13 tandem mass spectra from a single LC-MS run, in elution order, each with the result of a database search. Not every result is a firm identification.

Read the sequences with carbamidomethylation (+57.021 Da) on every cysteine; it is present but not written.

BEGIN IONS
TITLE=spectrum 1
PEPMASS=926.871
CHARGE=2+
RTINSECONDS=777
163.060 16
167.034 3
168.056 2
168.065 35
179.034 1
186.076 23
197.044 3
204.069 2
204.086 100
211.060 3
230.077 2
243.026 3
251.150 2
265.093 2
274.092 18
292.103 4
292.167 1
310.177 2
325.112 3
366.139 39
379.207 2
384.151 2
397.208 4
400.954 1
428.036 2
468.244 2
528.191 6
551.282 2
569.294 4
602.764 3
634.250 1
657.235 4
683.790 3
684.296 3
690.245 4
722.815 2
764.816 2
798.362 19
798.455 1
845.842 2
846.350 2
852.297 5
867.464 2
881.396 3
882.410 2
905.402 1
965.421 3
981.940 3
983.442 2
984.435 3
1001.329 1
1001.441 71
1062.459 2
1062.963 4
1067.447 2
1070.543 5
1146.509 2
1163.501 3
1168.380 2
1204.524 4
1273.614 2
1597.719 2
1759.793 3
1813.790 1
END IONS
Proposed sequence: NDTASYK plus an N-glycan near 1054 Da; its composition is open
ID confidence: very likely
Runners-up: -
Precursor neutral mass: 1851.727 Da
Peak labels:
310.177  y2
397.208  y3
468.244  y4
569.294  y5
230.077  b2
292.167  y2-H2O
551.282  y5-H2O
384.151  b4-H2O
634.250  b6-H2O
168.065  HexNAc-2H2O
186.076  HexNAc-H2O
204.086  HexNAc
366.139  HexHexNAc
528.191  Hex2HexNAc
602.764  Y2^2
683.790  Y3^2
764.816  Y4^2
798.362  Y0
845.842  Y5^2
1001.441  Y1
1204.524  Y2
684.296  Y3^2 13C
846.350  Y5^2 13C

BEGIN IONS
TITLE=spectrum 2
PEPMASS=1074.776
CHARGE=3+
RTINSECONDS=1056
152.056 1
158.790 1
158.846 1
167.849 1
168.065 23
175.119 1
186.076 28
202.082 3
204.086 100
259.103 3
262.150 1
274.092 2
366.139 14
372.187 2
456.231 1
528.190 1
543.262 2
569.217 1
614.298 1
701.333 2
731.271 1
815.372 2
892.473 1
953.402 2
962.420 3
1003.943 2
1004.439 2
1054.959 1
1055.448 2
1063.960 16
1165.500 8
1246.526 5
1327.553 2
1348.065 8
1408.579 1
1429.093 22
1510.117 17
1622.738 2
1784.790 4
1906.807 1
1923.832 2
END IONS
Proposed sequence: NSGLYTCQAN(+1298.48)NSASGHSR
ID confidence: very likely
Runners-up: -
Monoisotopic mass: 3221.3049 Da | Precursor neutral mass: 3221.306 Da | Order not shown by the fragments: N1-S2, Y5-N10, G15-H16
Peak labels:
175.119  y1
262.150  y2
456.231  y4
543.262  y5
614.298  y6
701.333  y7
815.372  y8
202.082  b2
259.103  b3
372.187  b4
168.065  HexNAc-2H2O
186.076  HexNAc-H2O
204.086  HexNAc
366.139  HexHexNAc
528.190  Hex2HexNAc
962.420  Y0^2
1063.960  Y1^2
1165.500  Y2^2
1246.526  Y3^2
1327.553  Y4^2
1408.579  Y5^2
1923.832  Y0

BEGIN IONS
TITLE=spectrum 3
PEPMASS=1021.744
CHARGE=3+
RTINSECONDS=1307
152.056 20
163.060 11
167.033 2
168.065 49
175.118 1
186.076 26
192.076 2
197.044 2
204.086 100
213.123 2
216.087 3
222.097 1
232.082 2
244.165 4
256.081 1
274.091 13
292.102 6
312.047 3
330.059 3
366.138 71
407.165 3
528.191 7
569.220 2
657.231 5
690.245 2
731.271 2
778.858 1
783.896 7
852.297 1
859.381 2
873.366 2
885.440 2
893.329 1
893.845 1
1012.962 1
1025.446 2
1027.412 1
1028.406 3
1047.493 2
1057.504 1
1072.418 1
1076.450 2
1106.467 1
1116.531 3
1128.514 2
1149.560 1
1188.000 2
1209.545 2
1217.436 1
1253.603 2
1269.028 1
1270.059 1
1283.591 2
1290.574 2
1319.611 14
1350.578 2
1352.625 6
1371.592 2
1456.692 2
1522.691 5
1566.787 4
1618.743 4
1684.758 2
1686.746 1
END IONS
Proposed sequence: none found
Precursor neutral mass: 3062.210 Da

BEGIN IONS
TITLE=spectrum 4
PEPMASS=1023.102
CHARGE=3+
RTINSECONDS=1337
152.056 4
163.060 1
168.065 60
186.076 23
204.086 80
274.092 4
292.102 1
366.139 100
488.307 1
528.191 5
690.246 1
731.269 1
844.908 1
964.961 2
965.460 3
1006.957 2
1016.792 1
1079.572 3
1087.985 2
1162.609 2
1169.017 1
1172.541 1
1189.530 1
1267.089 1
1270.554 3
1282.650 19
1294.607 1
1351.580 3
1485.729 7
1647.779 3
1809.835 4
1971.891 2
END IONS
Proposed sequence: no confident match
Precursor neutral mass: 3066.284 Da

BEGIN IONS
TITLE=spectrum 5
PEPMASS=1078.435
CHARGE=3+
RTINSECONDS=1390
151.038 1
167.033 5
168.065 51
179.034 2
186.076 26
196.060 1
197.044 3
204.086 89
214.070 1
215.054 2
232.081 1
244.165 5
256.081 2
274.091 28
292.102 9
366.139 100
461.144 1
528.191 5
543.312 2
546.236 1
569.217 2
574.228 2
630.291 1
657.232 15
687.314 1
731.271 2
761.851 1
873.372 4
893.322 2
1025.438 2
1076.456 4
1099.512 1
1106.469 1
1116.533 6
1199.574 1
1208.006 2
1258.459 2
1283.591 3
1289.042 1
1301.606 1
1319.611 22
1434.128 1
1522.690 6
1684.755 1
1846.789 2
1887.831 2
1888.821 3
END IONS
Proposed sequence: N(+2116.76)ECGILADPK
ID confidence: very likely
Runners-up: -
Monoisotopic mass: 3232.2845 Da | Precursor neutral mass: 3232.283 Da | Order not shown by the fragments: N1-G4, A7-D8, P9-K10
Peak labels:
244.165  y2
543.312  y5
461.144  b4
574.228  b5
687.314  b6
873.372  b8
546.236  a5
168.065  HexNAc-2H2O
186.076  HexNAc-H2O
204.086  HexNAc
274.091  NeuAc-H2O
292.102  NeuAc
366.139  HexHexNAc
528.191  Hex2HexNAc
657.232  HexHexNAcNeuAc
761.851  Y2^2
1116.533  Y0
1319.611  Y1
1522.690  Y2
1684.755  Y3
1846.789  Y4

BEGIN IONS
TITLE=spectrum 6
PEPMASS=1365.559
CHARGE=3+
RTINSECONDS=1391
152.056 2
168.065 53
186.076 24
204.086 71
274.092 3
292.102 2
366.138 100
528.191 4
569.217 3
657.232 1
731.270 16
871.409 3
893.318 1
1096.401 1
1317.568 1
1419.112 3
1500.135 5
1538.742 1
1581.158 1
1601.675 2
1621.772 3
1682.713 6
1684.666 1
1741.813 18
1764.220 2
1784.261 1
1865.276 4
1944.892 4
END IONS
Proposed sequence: unassigned
Precursor neutral mass: 4093.655 Da

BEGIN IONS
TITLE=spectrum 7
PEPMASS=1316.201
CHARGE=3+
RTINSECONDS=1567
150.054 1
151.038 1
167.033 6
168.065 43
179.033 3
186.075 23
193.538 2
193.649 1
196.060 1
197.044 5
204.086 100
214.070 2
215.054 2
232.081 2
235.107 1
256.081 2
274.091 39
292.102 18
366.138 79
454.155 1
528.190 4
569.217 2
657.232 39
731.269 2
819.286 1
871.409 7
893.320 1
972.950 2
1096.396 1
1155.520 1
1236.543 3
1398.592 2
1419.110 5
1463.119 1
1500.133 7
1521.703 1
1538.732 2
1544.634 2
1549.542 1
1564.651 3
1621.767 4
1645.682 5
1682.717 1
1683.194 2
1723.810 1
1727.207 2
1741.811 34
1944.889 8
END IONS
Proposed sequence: unassigned
Precursor neutral mass: 3945.581 Da

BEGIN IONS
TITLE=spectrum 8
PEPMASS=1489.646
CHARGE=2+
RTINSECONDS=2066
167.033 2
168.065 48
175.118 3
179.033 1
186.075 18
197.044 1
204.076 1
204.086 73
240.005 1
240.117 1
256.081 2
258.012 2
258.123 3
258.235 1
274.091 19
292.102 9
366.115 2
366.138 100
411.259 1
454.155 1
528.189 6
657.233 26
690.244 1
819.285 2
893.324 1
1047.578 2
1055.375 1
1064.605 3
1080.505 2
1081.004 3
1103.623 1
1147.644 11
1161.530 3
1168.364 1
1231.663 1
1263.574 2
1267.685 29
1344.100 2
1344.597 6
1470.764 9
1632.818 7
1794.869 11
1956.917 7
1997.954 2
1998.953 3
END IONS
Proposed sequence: unknown
Precursor neutral mass: 2977.277 Da

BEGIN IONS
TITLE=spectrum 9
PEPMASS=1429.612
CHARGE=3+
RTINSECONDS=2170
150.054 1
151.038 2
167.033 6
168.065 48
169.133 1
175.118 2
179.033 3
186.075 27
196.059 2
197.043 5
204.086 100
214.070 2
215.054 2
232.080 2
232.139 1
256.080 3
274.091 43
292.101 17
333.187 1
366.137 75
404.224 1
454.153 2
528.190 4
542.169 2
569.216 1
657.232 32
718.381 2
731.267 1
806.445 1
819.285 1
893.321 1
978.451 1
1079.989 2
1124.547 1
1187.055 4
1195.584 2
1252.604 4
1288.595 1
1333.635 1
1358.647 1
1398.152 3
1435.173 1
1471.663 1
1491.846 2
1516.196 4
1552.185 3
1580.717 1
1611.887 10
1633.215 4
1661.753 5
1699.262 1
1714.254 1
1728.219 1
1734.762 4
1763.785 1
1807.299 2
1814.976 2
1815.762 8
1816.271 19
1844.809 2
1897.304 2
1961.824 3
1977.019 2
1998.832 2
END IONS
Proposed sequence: ITPNNNGTYACFVSNLATGR, glycosylated (about 2117 Da of glycan, composition uncertain)
ID confidence: very likely
Runners-up: -
Precursor neutral mass: 4285.814 Da
Peak labels:
175.118  y1
232.139  y2
333.187  y3
404.224  y4
718.381  y7
1124.547  y10
1195.584  y11
1358.647  y12
978.451  y18^2
168.065  HexNAc-2H2O
186.075  HexNAc-H2O
204.086  HexNAc
274.091  NeuAc-H2O
292.101  NeuAc
366.137  HexHexNAc
528.190  Hex2HexNAc
657.232  HexHexNAcNeuAc
1187.055  Y1^2
1288.595  Y2^2

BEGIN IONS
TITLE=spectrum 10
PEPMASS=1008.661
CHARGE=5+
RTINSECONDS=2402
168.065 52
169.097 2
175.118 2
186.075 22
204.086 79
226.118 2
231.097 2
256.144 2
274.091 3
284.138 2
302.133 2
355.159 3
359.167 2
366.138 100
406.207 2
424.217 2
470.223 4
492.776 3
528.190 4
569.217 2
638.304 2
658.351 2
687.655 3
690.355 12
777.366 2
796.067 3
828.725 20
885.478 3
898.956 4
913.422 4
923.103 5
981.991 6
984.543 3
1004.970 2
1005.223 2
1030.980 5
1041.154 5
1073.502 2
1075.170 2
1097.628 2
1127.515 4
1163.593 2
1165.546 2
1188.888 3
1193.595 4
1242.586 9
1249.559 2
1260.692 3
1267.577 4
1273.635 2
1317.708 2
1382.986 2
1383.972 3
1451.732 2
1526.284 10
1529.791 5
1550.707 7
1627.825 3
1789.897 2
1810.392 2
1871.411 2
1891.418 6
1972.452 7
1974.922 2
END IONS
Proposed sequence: RSDSVILNVLYGPDAPTISPLNTSYR carrying about 2191 Da of N-glycan of unsettled composition
ID confidence: very likely
Runners-up: -
Precursor neutral mass: 5038.269 Da
Peak labels:
175.118  y1
359.167  b3
658.351  b6
885.478  b8
984.543  b9
492.776  b9^2
1097.628  b10
1260.692  b11
1317.708  b12
1529.791  b14
168.065  HexNAc-2H2O
186.075  HexNAc-H2O
204.086  HexNAc
366.138  HexHexNAc
528.190  Hex2HexNAc
1526.284  Y1^2
1627.825  Y2^2
169.097  int AP
302.133  int DSV

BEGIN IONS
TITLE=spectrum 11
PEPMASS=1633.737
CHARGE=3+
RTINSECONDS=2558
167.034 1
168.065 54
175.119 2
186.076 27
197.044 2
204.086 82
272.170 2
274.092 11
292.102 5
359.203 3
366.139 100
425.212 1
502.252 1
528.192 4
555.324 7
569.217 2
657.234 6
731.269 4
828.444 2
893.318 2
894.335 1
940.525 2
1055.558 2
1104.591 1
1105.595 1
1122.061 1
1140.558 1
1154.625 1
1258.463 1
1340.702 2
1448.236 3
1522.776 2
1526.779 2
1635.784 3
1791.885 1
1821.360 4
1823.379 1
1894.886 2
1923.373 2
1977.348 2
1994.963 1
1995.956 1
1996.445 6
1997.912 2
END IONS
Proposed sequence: not identified
Precursor neutral mass: 4898.189 Da

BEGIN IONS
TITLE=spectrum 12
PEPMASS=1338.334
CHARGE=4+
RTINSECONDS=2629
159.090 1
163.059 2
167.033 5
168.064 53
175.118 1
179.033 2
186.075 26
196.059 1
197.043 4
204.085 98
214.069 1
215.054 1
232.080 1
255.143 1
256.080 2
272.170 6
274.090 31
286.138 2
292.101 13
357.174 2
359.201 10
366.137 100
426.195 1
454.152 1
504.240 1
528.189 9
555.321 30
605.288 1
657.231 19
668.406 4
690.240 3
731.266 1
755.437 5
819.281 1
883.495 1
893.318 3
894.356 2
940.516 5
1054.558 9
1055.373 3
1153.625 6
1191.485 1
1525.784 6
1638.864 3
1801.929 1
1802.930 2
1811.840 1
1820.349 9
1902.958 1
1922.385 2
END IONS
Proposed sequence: not identified
Precursor neutral mass: 5349.307 Da

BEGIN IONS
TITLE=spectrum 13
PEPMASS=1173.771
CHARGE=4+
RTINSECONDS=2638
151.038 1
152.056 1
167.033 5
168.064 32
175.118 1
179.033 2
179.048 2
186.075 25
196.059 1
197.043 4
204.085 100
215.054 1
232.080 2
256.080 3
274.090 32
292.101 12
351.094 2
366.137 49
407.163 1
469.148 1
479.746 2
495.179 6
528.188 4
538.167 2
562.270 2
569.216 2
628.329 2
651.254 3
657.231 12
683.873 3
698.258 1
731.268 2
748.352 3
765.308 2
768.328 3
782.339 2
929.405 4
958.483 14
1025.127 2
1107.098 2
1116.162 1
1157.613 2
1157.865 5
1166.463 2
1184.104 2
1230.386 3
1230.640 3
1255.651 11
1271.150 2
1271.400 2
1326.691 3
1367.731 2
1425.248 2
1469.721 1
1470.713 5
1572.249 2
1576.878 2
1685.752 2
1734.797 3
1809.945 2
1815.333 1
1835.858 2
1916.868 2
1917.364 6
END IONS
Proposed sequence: NPNNDQVFPN(+1954.70)GTLAPSIPIWGGSWR
ID confidence: very likely
Runners-up: -
Monoisotopic mass: 4691.0444 Da | Precursor neutral mass: 4691.055 Da | Order not shown by the fragments: N1-V7, P9-L13, P15-I17, P18-I19, G21-W24
Peak labels:
175.118  y1
562.270  y5
748.352  y6
958.483  y8
479.746  y8^2
1255.651  y11
628.329  y11^2
1326.691  y12
782.339  b7
929.405  b8
765.308  b7-NH3
168.064  HexNAc-2H2O
186.075  HexNAc-H2O
204.085  HexNAc
274.090  NeuAc-H2O
292.101  NeuAc
366.137  HexHexNAc
528.188  Hex2HexNAc
657.231  HexHexNAcNeuAc
1470.713  Y1^2
1572.249  Y2^2
1815.333  Y5^2

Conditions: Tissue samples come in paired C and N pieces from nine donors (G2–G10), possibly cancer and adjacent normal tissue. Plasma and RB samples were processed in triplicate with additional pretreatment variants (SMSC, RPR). Digestion enzyme: trypsin. For these spectra the fragmentation method was HCD.